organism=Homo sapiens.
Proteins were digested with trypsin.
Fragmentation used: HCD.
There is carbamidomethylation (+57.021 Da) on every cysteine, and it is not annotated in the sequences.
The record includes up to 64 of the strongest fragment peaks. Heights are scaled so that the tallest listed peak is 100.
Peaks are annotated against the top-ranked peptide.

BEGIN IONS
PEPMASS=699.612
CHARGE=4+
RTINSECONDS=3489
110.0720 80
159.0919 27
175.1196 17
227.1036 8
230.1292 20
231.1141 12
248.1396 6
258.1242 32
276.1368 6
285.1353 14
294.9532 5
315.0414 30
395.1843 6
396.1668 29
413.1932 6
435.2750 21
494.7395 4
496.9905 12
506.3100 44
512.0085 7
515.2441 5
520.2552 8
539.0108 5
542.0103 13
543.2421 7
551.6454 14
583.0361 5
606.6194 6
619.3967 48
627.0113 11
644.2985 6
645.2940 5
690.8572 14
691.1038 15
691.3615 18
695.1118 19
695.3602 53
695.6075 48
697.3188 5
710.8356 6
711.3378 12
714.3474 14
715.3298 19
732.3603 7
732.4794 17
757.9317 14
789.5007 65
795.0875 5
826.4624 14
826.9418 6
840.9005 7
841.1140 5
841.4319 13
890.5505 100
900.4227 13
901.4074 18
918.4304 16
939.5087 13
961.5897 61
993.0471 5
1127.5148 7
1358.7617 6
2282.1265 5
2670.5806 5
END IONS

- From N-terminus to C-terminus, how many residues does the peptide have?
  It contains 24 residues.

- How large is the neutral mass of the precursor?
  Computed: 2794.419 Da. Method: (m/z − 1.00728) × 4.

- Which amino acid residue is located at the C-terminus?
  Arginine (R)

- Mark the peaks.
  y1 = 175.1196, y3 = 435.2750, y4 = 506.3100, y5 = 619.3967, y6 = 732.4794, y7 = 789.5007, y8 = 890.5505, y9 = 961.5897, y12 = 1358.7617, y14^2+ = 757.9317, y15^2+ = 826.4624, y17^2+ = 939.5087, y21^3+ = 795.0875, b2 = 276.1368, b3 = 413.1932, b7 = 918.4304, b2-H2O = 258.1242, b3-H2O = 395.1843, b3-NH3 = 396.1668, b4-NH3 = 543.2421, b6-H2O = 714.3474, b6-NH3 = 715.3298, b7-H2O = 900.4227, b7-NH3 = 901.4074, b12-NH3^2+ = 710.8356, a2 = 248.1396, prec-H2O^4+ = 695.1118, prec-NH3^4+ = 695.3602, internal PE = 227.1036, internal FH = 285.1353, internal PEHGV = 520.2552, imm H = 110.0720, imm W = 159.0919, prec-NH3^4+ isotope = 695.6075

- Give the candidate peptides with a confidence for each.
  QFHFTAWPEHGVPYHATGLLAFIR
Confidence: 99%
Other contenders: none close